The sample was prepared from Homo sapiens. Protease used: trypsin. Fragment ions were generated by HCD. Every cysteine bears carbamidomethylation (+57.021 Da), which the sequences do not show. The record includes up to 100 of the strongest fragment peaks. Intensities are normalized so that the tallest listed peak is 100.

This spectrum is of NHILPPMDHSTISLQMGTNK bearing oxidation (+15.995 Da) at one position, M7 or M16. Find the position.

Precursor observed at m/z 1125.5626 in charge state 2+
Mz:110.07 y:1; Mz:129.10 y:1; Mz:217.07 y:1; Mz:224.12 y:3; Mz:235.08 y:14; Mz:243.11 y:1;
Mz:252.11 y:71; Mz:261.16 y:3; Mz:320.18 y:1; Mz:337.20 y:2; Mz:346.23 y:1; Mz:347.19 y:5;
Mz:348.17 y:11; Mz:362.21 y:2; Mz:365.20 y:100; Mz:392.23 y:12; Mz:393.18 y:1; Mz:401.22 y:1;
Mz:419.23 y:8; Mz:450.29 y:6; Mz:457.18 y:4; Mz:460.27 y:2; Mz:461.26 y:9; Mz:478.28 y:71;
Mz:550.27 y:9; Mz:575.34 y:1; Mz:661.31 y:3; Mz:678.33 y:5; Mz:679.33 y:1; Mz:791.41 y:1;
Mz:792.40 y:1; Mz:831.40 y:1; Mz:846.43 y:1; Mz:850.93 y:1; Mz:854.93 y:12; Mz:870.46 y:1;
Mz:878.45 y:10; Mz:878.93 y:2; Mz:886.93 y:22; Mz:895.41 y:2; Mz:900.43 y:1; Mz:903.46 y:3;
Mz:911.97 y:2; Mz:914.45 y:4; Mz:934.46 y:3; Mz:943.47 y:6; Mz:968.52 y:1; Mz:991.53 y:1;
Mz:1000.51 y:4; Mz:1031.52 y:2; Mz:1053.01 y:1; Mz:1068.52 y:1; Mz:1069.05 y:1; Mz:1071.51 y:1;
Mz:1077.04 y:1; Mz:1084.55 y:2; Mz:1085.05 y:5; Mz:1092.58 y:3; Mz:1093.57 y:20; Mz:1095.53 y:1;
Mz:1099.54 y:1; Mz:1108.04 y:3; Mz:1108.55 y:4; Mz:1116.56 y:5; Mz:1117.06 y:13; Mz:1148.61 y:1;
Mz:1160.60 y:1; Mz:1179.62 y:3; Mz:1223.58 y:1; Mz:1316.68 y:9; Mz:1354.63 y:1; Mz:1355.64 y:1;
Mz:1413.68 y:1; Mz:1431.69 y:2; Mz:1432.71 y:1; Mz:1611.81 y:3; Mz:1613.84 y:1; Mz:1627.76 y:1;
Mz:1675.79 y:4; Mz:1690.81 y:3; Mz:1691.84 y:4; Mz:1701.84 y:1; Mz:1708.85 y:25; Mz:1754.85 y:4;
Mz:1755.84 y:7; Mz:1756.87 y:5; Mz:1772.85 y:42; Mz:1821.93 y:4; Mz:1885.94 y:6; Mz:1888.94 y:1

A modification at M7 accounts for y5 at 550.27, y8 at 878.45 and y12 at 1316.68, whereas one at M16 does not. The modification is on M7: NHILPPM[Oxidation]DHSTISLQMGTNK.

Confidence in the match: confident, 99%
Interpreted peaks: b3 = 365.20; b4 = 478.28; b2 = 252.11; y16 = 1772.85; y16-CH4SO = 1708.85; y16++ = 886.93; parent-CH4SO++ = 1093.57; b2-NH3 = 235.08; parent-NH3++ = 1117.06; y16-CH4SO++ = 854.93; b3-NH3 = 348.17; y8 = 878.45; y12 = 1316.68; y5 = 550.27; b4-NH3 = 461.26; y4 = 419.23; y16-NH3 = 1755.84; y17++ = 943.47; a4 = 450.29; y17 = 1885.94; y6 = 678.33; b3-H2O = 347.19; parent-H2O++ = 1116.56; y15 = 1675.79; y17-CH4SO = 1821.93; y16-H2O = 1754.85; internal-PPM[Oxidation]D = 457.18; b8 = 934.46; y11 = 1179.62; y6-NH3 = 661.31; y10 = 1092.58; a2 = 224.12; y2 = 261.16; y13 = 1431.69; a3 = 337.20; y3 = 362.21; b4-H2O = 460.27; y9 = 991.53; b9 = 1071.51; y13-H2O = 1413.68; y1-H2O = 129.10; b5 = 575.34; b12-NH3 = 1355.64; b17 = 1888.94; y19++ = 1068.52; b8-CH4SO = 870.46; imm(H) = 110.07; y4-H2O = 401.22; y7 = 791.41; b15++ = 850.93